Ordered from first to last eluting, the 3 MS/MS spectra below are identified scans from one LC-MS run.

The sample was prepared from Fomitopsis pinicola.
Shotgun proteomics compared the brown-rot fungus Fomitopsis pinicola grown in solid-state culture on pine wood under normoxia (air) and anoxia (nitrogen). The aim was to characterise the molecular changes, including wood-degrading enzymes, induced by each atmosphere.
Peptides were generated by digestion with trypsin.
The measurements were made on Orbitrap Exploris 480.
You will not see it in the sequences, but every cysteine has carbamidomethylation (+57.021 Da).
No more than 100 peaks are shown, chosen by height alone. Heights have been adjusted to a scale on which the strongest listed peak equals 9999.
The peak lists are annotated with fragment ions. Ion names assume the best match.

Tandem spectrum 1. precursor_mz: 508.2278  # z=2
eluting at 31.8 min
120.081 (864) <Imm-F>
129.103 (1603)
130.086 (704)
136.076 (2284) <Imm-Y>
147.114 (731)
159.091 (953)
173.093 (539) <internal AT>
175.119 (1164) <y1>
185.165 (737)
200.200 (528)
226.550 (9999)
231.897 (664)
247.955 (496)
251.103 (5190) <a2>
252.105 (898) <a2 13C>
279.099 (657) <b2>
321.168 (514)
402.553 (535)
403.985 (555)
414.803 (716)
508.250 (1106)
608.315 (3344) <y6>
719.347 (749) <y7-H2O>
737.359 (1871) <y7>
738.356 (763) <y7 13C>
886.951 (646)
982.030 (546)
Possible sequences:
#1 DYEGGFATR (90%)

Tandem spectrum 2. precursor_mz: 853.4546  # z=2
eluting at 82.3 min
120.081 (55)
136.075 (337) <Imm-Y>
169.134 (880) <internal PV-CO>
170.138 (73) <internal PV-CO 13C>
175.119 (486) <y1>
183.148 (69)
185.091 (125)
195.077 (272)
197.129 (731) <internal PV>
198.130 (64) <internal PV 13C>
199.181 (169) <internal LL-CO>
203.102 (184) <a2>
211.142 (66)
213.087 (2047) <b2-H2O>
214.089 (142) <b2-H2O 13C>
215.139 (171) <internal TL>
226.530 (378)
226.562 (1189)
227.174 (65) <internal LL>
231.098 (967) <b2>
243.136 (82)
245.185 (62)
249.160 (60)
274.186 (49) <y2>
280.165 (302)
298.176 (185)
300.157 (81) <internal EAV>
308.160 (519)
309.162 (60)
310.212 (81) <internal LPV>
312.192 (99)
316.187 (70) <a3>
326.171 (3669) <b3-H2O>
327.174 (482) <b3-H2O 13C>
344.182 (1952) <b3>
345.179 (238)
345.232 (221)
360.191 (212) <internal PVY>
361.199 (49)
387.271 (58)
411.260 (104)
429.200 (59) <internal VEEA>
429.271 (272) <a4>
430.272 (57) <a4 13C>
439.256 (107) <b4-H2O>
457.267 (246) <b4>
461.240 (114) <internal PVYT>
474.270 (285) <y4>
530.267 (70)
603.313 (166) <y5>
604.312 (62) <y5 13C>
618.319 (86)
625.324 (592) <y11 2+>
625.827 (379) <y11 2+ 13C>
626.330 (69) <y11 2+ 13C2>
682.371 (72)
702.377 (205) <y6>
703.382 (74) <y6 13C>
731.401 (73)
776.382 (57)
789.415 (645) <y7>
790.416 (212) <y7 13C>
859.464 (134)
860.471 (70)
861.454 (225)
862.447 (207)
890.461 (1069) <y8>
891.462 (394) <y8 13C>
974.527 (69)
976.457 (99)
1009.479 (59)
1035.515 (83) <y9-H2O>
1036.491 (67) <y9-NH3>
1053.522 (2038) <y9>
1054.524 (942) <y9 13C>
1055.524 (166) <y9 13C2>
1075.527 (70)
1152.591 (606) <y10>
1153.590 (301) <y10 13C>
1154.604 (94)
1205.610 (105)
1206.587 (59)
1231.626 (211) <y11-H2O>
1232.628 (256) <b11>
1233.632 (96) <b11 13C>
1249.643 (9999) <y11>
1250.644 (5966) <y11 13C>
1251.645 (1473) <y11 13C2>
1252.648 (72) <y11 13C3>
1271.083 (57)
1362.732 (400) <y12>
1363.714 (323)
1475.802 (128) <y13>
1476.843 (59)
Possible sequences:
#1 ETLLPVYTSVEEAVR (99%)

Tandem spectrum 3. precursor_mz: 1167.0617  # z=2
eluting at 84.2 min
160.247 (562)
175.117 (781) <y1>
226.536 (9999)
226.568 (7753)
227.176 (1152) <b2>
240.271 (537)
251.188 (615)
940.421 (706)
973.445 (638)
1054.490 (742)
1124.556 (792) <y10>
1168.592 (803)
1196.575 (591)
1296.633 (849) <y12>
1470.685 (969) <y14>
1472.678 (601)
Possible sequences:
#1 LLYPTM[+15.9949]QSSTAEAAFMTGLER (90%)